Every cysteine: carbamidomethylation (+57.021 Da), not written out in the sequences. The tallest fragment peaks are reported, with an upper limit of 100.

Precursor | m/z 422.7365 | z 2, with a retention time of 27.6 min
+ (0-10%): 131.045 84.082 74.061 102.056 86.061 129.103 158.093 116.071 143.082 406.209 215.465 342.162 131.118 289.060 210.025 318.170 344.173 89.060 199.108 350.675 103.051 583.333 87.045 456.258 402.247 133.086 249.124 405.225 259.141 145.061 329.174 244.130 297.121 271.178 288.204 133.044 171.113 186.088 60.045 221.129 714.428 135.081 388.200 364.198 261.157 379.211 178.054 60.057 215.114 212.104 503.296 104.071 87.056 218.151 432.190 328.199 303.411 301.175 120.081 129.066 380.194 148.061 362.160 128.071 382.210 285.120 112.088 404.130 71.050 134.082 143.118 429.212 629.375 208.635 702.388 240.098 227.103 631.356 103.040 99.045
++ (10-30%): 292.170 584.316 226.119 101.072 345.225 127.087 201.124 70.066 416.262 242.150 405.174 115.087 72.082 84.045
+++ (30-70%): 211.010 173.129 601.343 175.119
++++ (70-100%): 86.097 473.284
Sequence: [+43.0058]-SLQGAGLR [0.90]
Elemental formula: C34H61N13O12; Monoisotopic mass: 843.4563 Da; Mass error: +2.6 ppm; Protein match: Small ribosomal subunit protein uS11 (rpsK, A0A0S4KWD3); Position in protein: 97-104; Species: Candidatus Nitrospira; Measured neutral mass: 843.458 Da
Assigned peaks: imm. L/I (86.097), y5 (473.284), y6 (601.343), y1 (175.119), y6-NH3 (584.316), b2-H2O (226.119), imm. Q (101.072), y3 (345.225), y4 (416.262), LQ internal (242.150), imm. Q-NH3 (84.045), b1 (131.045), y1-NH3 (158.093), a1 (103.051), y5-NH3 (456.258), b2 (244.130), y2-NH3 (271.178), y2 (288.204), GL internal (171.113), QG internal (186.088), imm. S (60.045), y7 (714.428), y3-NH3 (328.199), y6 2+ (301.175), GA internal (129.066), imm. R-NH3 (112.088), GL-CO internal (143.118), b4 (429.212), y4 2+ (208.635)

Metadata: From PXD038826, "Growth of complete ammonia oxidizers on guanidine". Origin (species): Candidatus Nitrospira inopinata. The digestion used trypsin. Instrument: Q Exactive HF, HCD.